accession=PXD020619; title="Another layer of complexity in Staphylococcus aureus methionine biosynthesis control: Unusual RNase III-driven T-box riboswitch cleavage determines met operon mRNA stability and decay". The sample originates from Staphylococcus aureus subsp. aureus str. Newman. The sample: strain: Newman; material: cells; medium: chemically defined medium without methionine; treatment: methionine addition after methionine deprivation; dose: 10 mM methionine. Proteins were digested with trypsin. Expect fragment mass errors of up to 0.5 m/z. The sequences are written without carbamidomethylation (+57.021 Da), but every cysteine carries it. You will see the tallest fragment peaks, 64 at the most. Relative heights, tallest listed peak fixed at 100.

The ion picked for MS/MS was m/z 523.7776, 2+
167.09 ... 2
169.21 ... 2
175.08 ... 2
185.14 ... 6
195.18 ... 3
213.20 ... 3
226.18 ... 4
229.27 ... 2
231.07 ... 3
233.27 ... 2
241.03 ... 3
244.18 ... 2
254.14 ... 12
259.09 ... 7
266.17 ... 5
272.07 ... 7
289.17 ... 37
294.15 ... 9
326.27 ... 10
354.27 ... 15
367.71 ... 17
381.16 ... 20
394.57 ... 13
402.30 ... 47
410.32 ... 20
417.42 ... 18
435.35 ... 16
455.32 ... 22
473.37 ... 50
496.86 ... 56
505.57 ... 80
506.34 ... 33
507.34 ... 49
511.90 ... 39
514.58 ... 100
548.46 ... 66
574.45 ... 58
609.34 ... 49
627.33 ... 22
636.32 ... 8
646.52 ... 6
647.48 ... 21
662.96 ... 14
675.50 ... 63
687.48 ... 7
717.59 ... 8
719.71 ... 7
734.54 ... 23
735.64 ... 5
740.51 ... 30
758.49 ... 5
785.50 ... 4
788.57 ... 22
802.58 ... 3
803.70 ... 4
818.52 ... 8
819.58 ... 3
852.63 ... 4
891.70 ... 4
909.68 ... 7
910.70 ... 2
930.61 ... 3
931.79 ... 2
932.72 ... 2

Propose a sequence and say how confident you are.
EEITTAINR (confidence 99%)

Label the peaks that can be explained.
175.08 (y1); 259.09 (b2); 289.17 (y2); 354.27 (b3-H2O); 402.30 (y3); 455.32 (b4-H2O); 473.37 (y4); 514.58 (precursor-H2O 2+); 574.45 (y5); 627.33 (b6-H2O); 675.50 (y6); 740.51 (b7-H2O); 758.49 (b7); 788.57 (y7)

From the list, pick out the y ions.
y1, y2, y3, y4, y5, y6 and y7.

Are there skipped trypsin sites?
The peptide contains none.

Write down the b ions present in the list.
b2 and b7.